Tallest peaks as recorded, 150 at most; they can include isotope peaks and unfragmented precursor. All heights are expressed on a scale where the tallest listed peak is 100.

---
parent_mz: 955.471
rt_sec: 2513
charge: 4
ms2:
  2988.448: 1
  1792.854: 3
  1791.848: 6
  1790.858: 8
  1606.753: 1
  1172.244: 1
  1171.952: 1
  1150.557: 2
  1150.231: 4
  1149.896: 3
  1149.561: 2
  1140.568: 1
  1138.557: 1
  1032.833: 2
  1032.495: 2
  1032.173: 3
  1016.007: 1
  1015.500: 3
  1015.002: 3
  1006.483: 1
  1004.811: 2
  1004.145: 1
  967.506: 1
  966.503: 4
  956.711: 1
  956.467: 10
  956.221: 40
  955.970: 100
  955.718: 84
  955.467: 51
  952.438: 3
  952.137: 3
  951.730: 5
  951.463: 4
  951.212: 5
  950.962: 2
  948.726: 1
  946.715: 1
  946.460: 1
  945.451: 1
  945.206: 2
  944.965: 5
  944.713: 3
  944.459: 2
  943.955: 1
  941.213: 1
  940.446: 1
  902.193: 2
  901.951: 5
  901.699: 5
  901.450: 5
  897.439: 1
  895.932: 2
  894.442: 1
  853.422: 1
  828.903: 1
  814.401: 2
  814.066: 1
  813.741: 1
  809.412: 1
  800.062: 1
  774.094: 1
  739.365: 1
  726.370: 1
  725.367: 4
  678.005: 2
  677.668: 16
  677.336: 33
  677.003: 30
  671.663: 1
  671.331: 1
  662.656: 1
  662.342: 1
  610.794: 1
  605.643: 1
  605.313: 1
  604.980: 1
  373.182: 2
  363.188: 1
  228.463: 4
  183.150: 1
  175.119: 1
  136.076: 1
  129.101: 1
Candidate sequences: {"TDRPLPENPYHSRPRPDPSPEIEGDLQPATHGSR": "90%"}
Modified residues: none | Chemical formula: C163H252N52O55 | Intensity explained: 86% | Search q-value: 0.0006 | From protein: NADH dehydrogenase [ubiquinone] 1 alpha subcomplex subunit 8 (NDUFA8, P51970) | Location: 133-166 | Observed mass: 3817.855 Da | Stretches of unproven order: T1-D2, P4-E7, N8-D17, P18-S19, P20-E21, I22-E23, G24-D25, P28-S33
Fragment assignments: 175.119 y1+; 725.367 y7+; 363.188 y7++; 853.422 y8+; 966.503 y9+; 1138.557 y11+; 1606.753 y15+; 1790.858 y17+; 895.932 y17++; 1004.145 y27+++; 1149.561 y31+++; 901.450 y32++++; 373.182 b3+; 809.412 b7+; 1015.002 b17++; 677.003 b17+++; 813.741 b21+++; 894.442 b23+++; 1032.173 b27+++; 1006.483 b17-NH3++; 950.962 precursor-H2O++++; 951.212 precursor-NH3++++; 955.467 precursor++++; 136.076 imm(Y); 677.336 b17+++ isotope; 677.668 b17+++ 2nd isotope; 678.005 b17+++ 3rd isotope; 726.370 y7+ isotope; 901.699 y32++++ isotope; 901.951 y32++++ 2nd isotope; 902.193 y32++++ 3rd isotope; 951.463 precursor-NH3++++ isotope; 955.718 precursor++++ isotope; 955.970 precursor++++ 2nd isotope; 956.221 precursor++++ 3rd isotope; 967.506 y9+ isotope; 1015.500 b17++ isotope; 1016.007 b17++ 2nd isotope; 1149.896 y31+++ isotope; 1150.231 y31+++ 2nd isotope; 1150.557 y31+++ 3rd isotope; 1791.848 y17+ isotope; 1792.854 y17+ 2nd isotope

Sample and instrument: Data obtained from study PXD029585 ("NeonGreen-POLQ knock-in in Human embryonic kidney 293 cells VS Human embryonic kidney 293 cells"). Origin (species): Homo sapiens. Recorded for this sample: strain: HEK-293T; material: nuclear extract; extract: mNeonGreen-Trap immunoprecipitation. Proteins were cut into peptides with trypsin. The spectra come from Orbitrap Exploris 480, and fragmentation was by HCD.